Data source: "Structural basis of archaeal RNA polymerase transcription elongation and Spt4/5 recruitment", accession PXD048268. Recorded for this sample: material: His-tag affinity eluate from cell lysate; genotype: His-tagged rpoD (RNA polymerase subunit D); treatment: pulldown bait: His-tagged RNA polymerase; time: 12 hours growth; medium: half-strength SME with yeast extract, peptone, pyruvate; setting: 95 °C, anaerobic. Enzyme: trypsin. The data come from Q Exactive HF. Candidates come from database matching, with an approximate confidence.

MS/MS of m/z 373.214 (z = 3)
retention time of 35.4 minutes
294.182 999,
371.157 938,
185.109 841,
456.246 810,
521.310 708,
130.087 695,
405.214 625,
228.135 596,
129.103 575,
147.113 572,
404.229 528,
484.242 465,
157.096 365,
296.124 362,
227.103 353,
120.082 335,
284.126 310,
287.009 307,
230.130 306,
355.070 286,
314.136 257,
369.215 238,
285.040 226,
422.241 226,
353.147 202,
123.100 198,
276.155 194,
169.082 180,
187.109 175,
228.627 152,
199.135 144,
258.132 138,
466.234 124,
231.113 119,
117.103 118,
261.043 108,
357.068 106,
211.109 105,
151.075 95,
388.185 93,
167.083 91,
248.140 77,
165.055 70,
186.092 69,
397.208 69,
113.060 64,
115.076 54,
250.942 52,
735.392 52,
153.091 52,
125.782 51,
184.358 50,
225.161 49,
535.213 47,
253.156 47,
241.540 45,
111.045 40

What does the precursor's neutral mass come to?
A neutral mass of 1116.620 Da follows from (m/z − 1.00728) × 3.

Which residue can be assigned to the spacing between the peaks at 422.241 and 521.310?
Gap of 99.069 observed, consistent with residue mass 99.068 for valine (V).

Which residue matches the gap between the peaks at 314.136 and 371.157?
They sit 57.021 apart, and that matches glycine (G) (residue mass 57.021).

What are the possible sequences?
SPEGIIVQFK (99%)

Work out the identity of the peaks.
* 120.082 = immonium F
* 129.103 = y1-H2O
* 130.087 = y1-NH3
* 147.113 = y1
* 157.096 = a2
* 167.083 = b2-H2O
* 227.103 = internal PE
* 228.135 = internal VQ
* 284.126 = internal PEG
* 294.182 = y2
* 296.124 = b3-H2O
* 314.136 = b3
* 353.147 = b4-H2O
* 371.157 = b4
* 397.208 = internal PEGI
* 404.229 = y3-H2O
* 405.214 = y3-NH3
* 422.241 = y3
* 456.246 = a5
* 466.234 = b5-H2O
* 484.242 = b5
* 521.310 = y4

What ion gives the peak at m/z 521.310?
m/z 521.310 is due to y4, that is, the last 4 residues (VQFK), charge 1+.

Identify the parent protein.
DNA-directed RNA polymerase subunit Rpo1N (rpoA1, A0A5C0XPL7), residues 863 to 872 (not unique: other genes encoding it, 1).

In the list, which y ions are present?
y1, y2, y3 and y4.